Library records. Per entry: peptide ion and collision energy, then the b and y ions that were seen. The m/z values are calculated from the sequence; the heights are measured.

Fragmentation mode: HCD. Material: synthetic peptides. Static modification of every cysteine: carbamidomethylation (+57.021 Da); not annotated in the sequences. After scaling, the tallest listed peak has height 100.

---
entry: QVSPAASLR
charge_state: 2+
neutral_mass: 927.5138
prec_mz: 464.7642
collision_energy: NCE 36
peaks:
  800.462: 9  # y8
  701.394: 100  # y7
  614.362: 77  # y6
  517.309: 48  # y5
  446.272: 33  # y4
  375.235: 13  # y3
  351.201: 2  # y7(2+)
  315.166: 3  # b3
  307.685: 28  # y6(2+)
  288.203: 5  # y2
  228.134: 9  # b2
  175.119: 21  # y1

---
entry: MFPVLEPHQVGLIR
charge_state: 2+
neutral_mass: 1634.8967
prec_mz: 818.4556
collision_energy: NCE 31
peaks:
  1357.795: 22  # y12
  1260.742: 7  # y11
  1161.674: 24  # y10
  1079.534: 1  # b9
  1048.590: 29  # y9
  919.547: 100  # y8
  822.494: 5  # y7
  752.935: 7  # y13(2+)
  717.364: 4  # b6
  685.436: 7  # y6
  679.401: 66  # y12(2+)
  630.875: 3  # y11(2+)
  588.321: 3  # b5
  581.341: 9  # y10(2+)
  557.377: 5  # y5
  524.799: 1  # y9(2+)
  475.237: 4  # b4
  460.277: 17  # y8(2+)
  458.309: 6  # y4
  411.751: 4  # y7(2+)
  376.169: 8  # b3
  288.203: 2  # y2
  279.116: 13  # b2
  175.119: 5  # y1

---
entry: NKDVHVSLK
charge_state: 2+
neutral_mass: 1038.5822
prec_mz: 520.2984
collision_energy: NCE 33
peaks:
  925.547: 3  # y8
  893.484: 9  # b8
  797.452: 100  # y7
  780.400: 10  # b7
  693.368: 15  # b6
  682.425: 40  # y6
  594.299: 14  # b5
  583.356: 30  # y5
  463.277: 38  # y8(2+)
  457.241: 7  # b4
  447.246: 3  # b8(2+)
  446.297: 21  # y4
  399.229: 3  # y7(2+)
  390.704: 12  # b7(2+)
  358.172: 20  # b3
  347.229: 33  # y3
  347.188: 2  # b6(2+)
  341.716: 2  # y6(2+)
  297.653: 4  # b5(2+)
  260.197: 15  # y2
  243.145: 16  # b2
  147.113: 35  # y1

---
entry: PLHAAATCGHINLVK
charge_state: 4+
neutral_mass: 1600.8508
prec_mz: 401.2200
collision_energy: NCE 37
peaks:
  879.414: 12  # b9
  780.473: 9  # y7
  622.304: 11  # b12(2+)
  586.392: 15  # y5
  561.314: 12  # b6
  508.740: 32  # b10(2+)
  490.277: 28  # b5
  473.308: 15  # y4
  419.240: 34  # b4
  359.265: 8  # y3
  348.203: 100  # b3
  246.181: 31  # y2
  245.642: 8  # b5(2+)
  211.144: 11  # b2
  210.124: 15  # b4(2+)
  174.605: 14  # b3(2+)
  147.113: 92  # y1

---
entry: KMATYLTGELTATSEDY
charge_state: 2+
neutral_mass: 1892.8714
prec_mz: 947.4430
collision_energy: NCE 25
peaks:
  1381.703: 39  # b13
  1280.656: 71  # b12
  1209.618: 47  # b11
  1108.571: 57  # b10
  995.487: 31  # b9
  856.906: 100  # b16(2+)
  809.423: 58  # b7
  786.315: 31  # y7
  708.375: 52  # b6
  691.355: 26  # b13(2+)
  685.268: 24  # y6
  614.230: 43  # y5
  513.183: 20  # y4
  432.228: 29  # b4
  297.108: 76  # y2
  182.081: 63  # y1

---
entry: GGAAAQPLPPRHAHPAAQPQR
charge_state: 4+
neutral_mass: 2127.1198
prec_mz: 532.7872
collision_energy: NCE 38
peaks:
  836.961: 72  # y15(2+)
  788.434: 17  # y14(2+)
  767.416: 42  # y7
  731.892: 100  # y13(2+)
  683.366: 11  # y12(2+)
  670.363: 15  # y6
  666.357: 7  # b8
  599.326: 19  # y5
  558.310: 19  # y15(3+)
  528.289: 5  # y4
  488.264: 30  # y13(3+)
  488.260: 30  # y9(2+)
  400.230: 14  # y3
  384.212: 32  # y7(2+)
  328.162: 9  # b5
  300.167: 5  # y5(2+)
  257.124: 19  # b4
  186.087: 39  # b3
  175.119: 10  # y1
  115.050: 5  # b2

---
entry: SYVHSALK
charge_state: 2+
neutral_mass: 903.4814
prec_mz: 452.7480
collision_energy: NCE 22
peaks:
  817.457: 2  # y7
  758.383: 22  # b7
  654.393: 100  # y6
  574.262: 2  # b5
  555.325: 69  # y5
  487.230: 9  # b4
  418.266: 22  # y4
  409.232: 20  # y7(2+)
  350.171: 12  # b3
  331.234: 2  # y3
  327.700: 48  # y6(2+)
  278.166: 4  # y5(2+)
  260.197: 2  # y2
  251.103: 61  # b2
  147.113: 20  # y1

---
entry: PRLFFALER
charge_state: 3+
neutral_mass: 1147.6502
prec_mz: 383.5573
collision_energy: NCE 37
peaks:
  782.420: 1  # y6
  732.419: 4  # b6
  661.382: 17  # b5
  635.351: 14  # y5
  514.314: 70  # b4
  488.283: 77  # y4
  417.246: 69  # y3
  367.245: 40  # b3
  304.162: 49  # y2
  257.660: 1  # b4(2+)
  254.161: 99  # b2
  209.126: 2  # y3(2+)
  184.126: 3  # b3(2+)
  175.119: 100  # y1
  127.584: 1  # b2(2+)